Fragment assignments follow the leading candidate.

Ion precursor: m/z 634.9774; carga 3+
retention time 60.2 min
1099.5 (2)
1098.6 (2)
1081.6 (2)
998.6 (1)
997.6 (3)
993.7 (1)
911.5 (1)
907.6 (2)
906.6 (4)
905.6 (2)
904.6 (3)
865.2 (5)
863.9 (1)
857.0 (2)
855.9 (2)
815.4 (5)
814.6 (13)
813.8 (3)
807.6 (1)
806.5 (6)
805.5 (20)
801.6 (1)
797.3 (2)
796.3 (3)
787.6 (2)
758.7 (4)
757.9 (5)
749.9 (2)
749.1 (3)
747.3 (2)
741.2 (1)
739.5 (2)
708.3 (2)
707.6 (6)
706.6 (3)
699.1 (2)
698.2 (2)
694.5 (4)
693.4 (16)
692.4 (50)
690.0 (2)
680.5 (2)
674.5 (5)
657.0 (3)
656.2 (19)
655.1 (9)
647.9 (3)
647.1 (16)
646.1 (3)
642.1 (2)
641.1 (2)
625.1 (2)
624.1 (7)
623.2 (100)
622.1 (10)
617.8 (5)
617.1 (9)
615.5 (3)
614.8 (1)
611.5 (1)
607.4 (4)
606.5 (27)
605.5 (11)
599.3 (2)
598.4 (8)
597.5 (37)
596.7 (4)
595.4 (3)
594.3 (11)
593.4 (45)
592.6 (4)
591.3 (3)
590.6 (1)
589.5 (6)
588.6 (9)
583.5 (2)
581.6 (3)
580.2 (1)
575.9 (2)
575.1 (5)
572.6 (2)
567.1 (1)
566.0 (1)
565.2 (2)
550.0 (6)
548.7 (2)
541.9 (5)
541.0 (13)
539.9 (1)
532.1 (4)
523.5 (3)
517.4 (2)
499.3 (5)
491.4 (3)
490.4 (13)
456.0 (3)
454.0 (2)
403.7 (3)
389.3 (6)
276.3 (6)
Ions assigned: 276.3: y2, 389.3: y3, 490.4: y4, 593.4: y5, 692.4: y6, 805.5: y7, 906.6: y8, 454.0: y8(2+), 997.6: b9, 499.3: b9(2+), 606.5: b11(2+), 656.2: b12(2+), 757.9: b14(2+), 814.6: b15(2+), 865.2: b16(2+), 674.5: y6-H2O, 541.0: b10-H2O(2+), 597.5: b11-H2O(2+), 647.1: y12(2+) or b12-H2O(2+), 491.4: y4 M+1, 594.3: y5 M+1, 693.4: y6 M+1, 806.5: y7 M+1, 907.6: y8 M+1, 998.6: b9 M+1
Proposed sequence: DLHNMQNGSTLVCTLTR (near certain)
Chemical formula: C77H131N25O27S2
Theoretical neutral mass: 1901.9088 Da
Error: +0.8 ppm
Share of listed intensity explained: 50%
Protein: Methylcytosine dioxygenase TET2 (TET2, Q6N021)
Location: 1384-1400
Measured neutral mass: 1901.910 Da
Residues whose order the peaks leave open: D1-S9

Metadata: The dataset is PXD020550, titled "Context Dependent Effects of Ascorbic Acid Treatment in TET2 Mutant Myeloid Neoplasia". Organism(s): Homo sapiens. Proteins were subjected to digestion with trypsin. Spectra from LTQ Orbitrap Elite, fragmentation method CID. Expect fragment mass errors of up to 0.5 m/z.